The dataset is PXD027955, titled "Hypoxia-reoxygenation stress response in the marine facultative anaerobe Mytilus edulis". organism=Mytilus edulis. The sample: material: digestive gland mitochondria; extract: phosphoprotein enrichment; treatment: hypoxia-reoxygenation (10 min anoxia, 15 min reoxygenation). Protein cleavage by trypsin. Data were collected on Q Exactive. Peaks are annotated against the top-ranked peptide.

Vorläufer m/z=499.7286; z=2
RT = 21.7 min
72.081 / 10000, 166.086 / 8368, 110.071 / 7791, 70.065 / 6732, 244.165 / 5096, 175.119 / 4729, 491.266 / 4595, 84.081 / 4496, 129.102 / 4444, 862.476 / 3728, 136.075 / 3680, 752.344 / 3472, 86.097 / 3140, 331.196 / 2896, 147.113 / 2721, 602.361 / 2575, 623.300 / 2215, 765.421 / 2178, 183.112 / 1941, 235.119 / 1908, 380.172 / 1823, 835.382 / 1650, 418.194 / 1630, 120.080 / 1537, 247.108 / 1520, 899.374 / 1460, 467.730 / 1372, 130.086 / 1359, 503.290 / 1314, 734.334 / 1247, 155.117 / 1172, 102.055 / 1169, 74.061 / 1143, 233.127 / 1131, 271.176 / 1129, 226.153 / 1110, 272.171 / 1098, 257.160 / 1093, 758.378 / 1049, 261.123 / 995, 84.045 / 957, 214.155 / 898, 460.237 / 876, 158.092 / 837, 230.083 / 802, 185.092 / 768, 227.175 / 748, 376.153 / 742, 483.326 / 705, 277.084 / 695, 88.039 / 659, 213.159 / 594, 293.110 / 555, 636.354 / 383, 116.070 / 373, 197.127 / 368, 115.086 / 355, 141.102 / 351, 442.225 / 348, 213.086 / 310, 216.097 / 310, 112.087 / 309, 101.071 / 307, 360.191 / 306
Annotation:
147.11,y1 +K
244.17,y2 +P
331.20,y3 +S
460.24,y4 +E
623.30,y5 +Y
752.34,y6 +E
899.37,y7 +M(+15.99)
247.11,b2 +VM(+15.99)
376.15,b3 +E
129.10,y1-H2O
130.09,y1-NH3
226.15,y2-H2O
442.23,y4-H2O
734.33,y6-H2O
835.38,y7-CH4SO
183.11,b2-CH4SO
467.73,parent-CH4SO^2+
70.07,Imm-P
72.08,Imm-V
84.05,Imm-E-H2O
84.08,Imm-K-NH3
102.06,Imm-E
136.08,Imm-Y
Top hit: VM(+15.99)EYESPK (prob. 0.99)
Chemical formula: C43H67N9O16S; Calculated mass: 997.4426 Da; Precursor error: -0.0 ppm; Share of listed intensity explained: 49%; Bond coverage: 7 of 7; From protein: ABCC9 (MEDL_63828, A0A8S3VBW3); Protein's organism: Mytilus edulis; Measured neutral mass: 997.443 Da; Residues whose order the peaks leave open: none